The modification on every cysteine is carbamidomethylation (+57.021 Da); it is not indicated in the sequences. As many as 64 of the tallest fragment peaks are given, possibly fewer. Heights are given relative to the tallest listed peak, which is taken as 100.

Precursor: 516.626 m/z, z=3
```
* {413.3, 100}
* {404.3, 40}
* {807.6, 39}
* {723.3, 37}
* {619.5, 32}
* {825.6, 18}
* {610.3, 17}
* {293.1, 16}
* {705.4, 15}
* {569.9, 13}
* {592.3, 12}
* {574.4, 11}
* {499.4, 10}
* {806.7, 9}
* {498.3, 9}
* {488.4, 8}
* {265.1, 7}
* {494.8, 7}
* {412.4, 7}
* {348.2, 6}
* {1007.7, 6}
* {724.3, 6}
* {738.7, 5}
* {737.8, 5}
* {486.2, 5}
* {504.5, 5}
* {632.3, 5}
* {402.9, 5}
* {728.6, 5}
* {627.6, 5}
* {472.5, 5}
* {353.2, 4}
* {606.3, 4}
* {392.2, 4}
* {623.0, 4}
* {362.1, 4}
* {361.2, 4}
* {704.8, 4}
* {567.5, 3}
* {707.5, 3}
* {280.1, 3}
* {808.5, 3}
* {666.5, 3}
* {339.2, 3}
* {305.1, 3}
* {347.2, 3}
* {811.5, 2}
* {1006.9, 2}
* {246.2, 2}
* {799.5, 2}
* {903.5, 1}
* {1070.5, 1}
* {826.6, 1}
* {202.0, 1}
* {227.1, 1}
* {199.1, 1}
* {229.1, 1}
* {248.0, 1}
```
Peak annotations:
* 627.6 = y5
* 728.6 = y6
* 825.6 = y7
* 413.3 = y7^2
* 293.1 = b2
* 392.2 = b3
* 610.3 = b5
* 723.3 = b6
* 362.1 = b6^2
* 574.4 = b10^2
* 404.3 = y7-H2O^2
* 569.9 = y10-H2O^2
* 619.5 = y11-H2O^2
* 592.3 = b5-H2O
* 705.4 = b6-H2O
* 353.2 = b6-H2O^2
* 265.1 = a2
* 724.3 = b6 M+1
* 826.6 = y7 M+1
Putative peptide: YEVMSIPTLIVFK[Label:13C(6)15N(2)]
Confidence: 0.99
Not ruled out: none found
Explained intensity: 64%
Cleavages seen: 7 of 12
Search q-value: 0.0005
Measured neutral mass: 1546.856 Da
Order not shown by the fragments: Y1-E2, M4-S5, V11-K13

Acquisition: Taxon: Staphylococcus aureus subsp. aureus str. Newman. Recorded for this sample: strain: Newman; material: cells; medium: chemically defined medium without methionine; treatment: methionine addition after methionine deprivation; dose: 10 mM methionine. Cleavage enzyme: trypsin. Fragment tolerance: 0.5 m/z.